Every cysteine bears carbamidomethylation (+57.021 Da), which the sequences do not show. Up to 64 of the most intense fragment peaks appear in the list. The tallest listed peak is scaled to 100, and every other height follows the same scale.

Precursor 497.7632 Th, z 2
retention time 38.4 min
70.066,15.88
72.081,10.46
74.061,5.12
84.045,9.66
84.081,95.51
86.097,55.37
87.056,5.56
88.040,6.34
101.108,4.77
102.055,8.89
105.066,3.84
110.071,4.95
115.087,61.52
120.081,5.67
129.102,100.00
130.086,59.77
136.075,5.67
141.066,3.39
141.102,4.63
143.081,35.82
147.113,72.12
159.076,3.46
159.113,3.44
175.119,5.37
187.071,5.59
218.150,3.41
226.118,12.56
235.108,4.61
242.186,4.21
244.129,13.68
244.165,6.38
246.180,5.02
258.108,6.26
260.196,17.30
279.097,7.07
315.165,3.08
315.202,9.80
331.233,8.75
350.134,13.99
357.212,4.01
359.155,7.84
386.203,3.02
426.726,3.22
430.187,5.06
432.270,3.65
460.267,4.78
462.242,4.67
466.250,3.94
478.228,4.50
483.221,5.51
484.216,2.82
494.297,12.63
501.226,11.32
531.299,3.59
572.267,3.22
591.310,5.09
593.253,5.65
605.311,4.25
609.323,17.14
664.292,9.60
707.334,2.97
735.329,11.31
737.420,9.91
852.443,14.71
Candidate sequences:
- AADKDYALK | 99%
Modified residues: none; Share of listed intensity explained: 81%; Bonds covered: 8 of 8; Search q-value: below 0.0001; Order taken from the database: none
Labelled peaks: 84.081 -> K-17 immonium | 86.097 -> L/I immonium | 88.040 -> D immonium | 101.108 -> K immonium | 115.087 -> a2 | 129.102 -> y1-18 | 130.086 -> y1-17 | 136.075 -> Y immonium | 143.081 -> b2 | 147.113 -> y1 | 159.076 -> internal AD-28 | 187.071 -> internal AD | 235.108 -> internal YA | 242.186 -> y2-18 | 244.129 -> internal DK | 258.108 -> b3 | 260.196 -> y2 | 279.097 -> internal DY | 315.165 -> internal ADK | 331.233 -> y3 | 350.134 -> internal DYA | 359.155 -> internal DKD | 386.203 -> b4 | 426.726 -> y7^2 | 462.242 -> y8^2 | 478.228 -> internal KDYA | 483.221 -> b5-18 | 494.297 -> y4 | 501.226 -> b5 | 591.310 -> y5-18 | 609.323 -> y5 | 664.292 -> b6 | 707.334 -> a7 | 735.329 -> b7 | 737.420 -> y6 | 852.443 -> y7

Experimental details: Origin (species): Glycine max. Experimental condition: material: leaf; setting: growth chamber, vermiculite; time: 28 days after planting. The digesting enzyme was trypsin. Data were collected on Q Exactive HF.